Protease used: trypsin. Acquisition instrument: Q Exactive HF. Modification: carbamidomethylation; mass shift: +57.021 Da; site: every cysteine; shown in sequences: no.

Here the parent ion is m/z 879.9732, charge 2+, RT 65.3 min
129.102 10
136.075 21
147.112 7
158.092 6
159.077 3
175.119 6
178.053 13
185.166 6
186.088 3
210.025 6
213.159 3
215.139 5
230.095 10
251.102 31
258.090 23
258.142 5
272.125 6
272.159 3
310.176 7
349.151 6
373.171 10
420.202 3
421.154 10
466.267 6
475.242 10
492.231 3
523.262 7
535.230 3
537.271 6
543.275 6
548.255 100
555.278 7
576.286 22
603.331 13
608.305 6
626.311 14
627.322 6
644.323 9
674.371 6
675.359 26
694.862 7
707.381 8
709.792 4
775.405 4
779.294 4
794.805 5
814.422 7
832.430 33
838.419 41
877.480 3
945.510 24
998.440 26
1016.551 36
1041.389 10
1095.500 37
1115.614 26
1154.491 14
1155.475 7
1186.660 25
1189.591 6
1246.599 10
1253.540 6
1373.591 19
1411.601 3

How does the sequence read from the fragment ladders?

Neutral mass 1757.932 Da (precursor m/z 879.9732, 2+).

y series | from C-terminus | start H2O + H+ (19.018):
y1 147.112: +128.094 = K
y2 310.176: +163.064 = Y
y 466.267: +156.091 = a gap consistent with R, or G + V
y 603.331: +137.064 = H
y 674.371: +71.040 = A
y 775.405: +101.034 = T
y 832.430: +57.025 = G
y 945.510: +113.080 = L/I
y 1016.551: +71.041 = A
y 1115.614: +99.063 = V
y 1186.660: +71.046 = A
Last y -> MH+ (whole peptide): 572.28 = a stretch of undetermined residues

b ladder, read from the N-terminal end, beginning with a proton (1.007):
b2 159.077: +158.070 = a gap consistent with A + S, or G + T
b3 258.142: +99.065 = V
b4 373.171: +115.029 = D
b 644.323: +271.152 = a stretch of undetermined residues
b 814.422: +170.099 = a gap consistent with A + V, or G + L/I

Joining the ladders at b 373.171 and y 1186.660: 200.12 = a gap consistent with L/I + S, or T + V

These steps get as far as <158.070>VD<200.12>AVALGTAH<156.091>YK, leaving the gaps open. L stands for leucine or isoleucine, which have the same mass.

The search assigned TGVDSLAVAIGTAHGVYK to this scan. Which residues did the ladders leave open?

The gap of 158.070 is TG, calculated 158.069.
The gap of 200.12 is SL, calculated 200.116.
The gap of 156.091 is GV, calculated 156.090.
Its calculated mass is 1757.931 Da, and the precursor gives 1757.932.

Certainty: firm, 99%
Explained peaks: 1016.551 y_10, 832.430 y_8, 1115.614 y_11, 1186.660 y_12, 945.510 y_9, 136.075 Imm-Y, 626.311 b_7-H2O, 603.331 y_5, 373.171 b_4, 129.102 y_1-H2O, 644.323 b_7, 310.176 y_2, 814.422 b_9, 147.112 y_1, 555.278 b_6-H2O, 272.125 int(GVD), 466.267 y_4, 674.371 y_6, 258.142 b_3, 775.405 y_7, 159.077 b_2, 272.159 int(SLA)